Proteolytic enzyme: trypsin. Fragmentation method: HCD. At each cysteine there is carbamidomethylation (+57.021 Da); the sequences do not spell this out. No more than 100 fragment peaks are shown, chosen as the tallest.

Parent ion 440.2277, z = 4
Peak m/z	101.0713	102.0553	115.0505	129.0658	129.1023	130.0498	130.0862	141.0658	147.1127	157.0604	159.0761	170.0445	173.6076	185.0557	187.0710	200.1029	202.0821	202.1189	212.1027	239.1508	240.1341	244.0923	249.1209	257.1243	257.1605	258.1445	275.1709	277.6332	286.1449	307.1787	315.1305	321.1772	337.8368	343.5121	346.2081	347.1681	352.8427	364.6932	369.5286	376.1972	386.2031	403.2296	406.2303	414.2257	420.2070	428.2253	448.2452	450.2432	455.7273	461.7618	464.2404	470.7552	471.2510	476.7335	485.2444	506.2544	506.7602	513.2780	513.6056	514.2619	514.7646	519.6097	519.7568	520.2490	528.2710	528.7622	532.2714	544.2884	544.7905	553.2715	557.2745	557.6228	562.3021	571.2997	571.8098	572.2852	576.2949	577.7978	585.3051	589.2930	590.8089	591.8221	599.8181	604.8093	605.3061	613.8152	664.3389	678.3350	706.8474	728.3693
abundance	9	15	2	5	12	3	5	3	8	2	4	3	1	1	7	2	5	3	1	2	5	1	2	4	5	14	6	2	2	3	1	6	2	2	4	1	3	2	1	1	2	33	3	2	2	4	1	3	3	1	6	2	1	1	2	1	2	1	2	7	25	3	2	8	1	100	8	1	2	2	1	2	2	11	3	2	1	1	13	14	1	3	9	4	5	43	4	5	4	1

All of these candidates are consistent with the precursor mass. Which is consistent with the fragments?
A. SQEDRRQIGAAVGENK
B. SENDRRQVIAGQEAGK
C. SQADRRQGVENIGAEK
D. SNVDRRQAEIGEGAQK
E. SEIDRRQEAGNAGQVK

D
b and y ions matched in the spectrum: 4 for A, 7 for B, 2 for C, 20 for D and 2 for E.

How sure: confident, 99%
Labelled peaks:
  101.0713 imm(Q)
  102.0553 imm(E)
  129.0658 internal GA
  129.1023 y1-H2O
  130.0862 y1-NH3
  147.1127 y1
  159.0761 internal GE-CO
  173.6076 y3(2+)
  185.0557 b2-NH3
  187.0710 internal GE
  200.1029 internal QA
  202.0821 b2
  202.1189 y4(2+)
  244.0923 internal GEG
  257.1243 internal GAQ
  257.1605 y2-H2O
  258.1445 y2-NH3
  275.1709 y2
  286.1449 y6-H2O(2+)
  315.1305 internal GEGA
  346.2081 y3
  352.8427 b9(3+)
  364.6932 b6(2+)
  386.2031 y4-NH3
  403.2296 y4
  420.2070 b7-NH3(2+)
  448.2452 y12(3+)
  455.7273 b8-NH3(2+)
  464.2404 b8(2+)
  485.2444 internal NVDR
  506.7602 y10-H2O(2+)
  514.2619 y5-H2O
  519.6097 y14(3+)
  519.7568 b9-H2O(2+)
  520.2490 b9-NH3(2+)
  528.7622 b9(2+)
  532.2714 y5
  557.6228 y15(3+)
  576.2949 b10-H2O(2+)
  585.3051 b10(2+)
  589.2930 y6
  604.8093 b11-H2O(2+)
  605.3061 b11-NH3(2+)
  613.8152 b11(2+)
  678.3350 b12(2+)
  706.8474 b13(2+)